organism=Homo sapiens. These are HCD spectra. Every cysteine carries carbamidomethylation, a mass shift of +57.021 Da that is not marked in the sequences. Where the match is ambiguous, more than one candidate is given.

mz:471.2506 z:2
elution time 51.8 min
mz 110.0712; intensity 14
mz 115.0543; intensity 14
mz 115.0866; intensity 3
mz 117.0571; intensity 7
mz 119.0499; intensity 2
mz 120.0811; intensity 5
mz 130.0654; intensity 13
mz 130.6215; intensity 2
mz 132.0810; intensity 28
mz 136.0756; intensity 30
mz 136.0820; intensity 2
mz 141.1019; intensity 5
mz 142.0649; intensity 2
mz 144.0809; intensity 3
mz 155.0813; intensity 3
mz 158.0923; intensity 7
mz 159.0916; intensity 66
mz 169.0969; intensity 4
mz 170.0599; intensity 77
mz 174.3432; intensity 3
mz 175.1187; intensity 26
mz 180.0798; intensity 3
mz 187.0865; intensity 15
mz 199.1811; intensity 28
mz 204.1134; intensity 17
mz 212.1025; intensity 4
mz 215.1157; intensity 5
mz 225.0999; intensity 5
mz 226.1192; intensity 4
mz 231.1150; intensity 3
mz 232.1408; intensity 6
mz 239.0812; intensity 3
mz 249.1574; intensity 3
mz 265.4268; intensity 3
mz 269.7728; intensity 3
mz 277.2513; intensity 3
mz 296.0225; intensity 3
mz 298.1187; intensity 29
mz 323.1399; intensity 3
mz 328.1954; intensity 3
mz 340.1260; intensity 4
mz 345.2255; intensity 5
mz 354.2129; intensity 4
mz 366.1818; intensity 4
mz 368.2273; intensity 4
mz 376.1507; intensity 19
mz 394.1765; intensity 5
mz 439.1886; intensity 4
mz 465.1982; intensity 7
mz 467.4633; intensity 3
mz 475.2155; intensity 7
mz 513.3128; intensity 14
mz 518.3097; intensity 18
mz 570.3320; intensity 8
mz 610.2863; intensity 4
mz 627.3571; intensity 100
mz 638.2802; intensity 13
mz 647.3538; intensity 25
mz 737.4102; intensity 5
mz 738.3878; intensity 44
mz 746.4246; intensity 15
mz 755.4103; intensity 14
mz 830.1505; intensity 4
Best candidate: WQGGPALGR, 99%
PTMs: none
Elemental formula: C42H64N14O11
Precursor error: -1.3 ppm
Explained intensity: 44%
Bonds covered: 7 of 8
Protein match: CD70 antigen (CD70, P32970)
Location: 75-83
Order taken from the database: P5-A6
Marked peaks: 141.1019: PA-CO internal | 155.0813: GP internal | 158.0923: y1-NH3 | 159.0916: imm W | 169.0969: PA internal | 175.1187: y1 | 212.1025: GGP internal | 215.1157: y2-NH3 | 226.1192: GPA internal | 232.1408: y2 | 298.1187: b2-NH3 | 328.1954: y3-NH3 | 345.2255: y3 | 513.3128: y5 | 570.3320: y6 | 627.3571: y7 | 738.3878: y8-NH3 | 755.4103: y8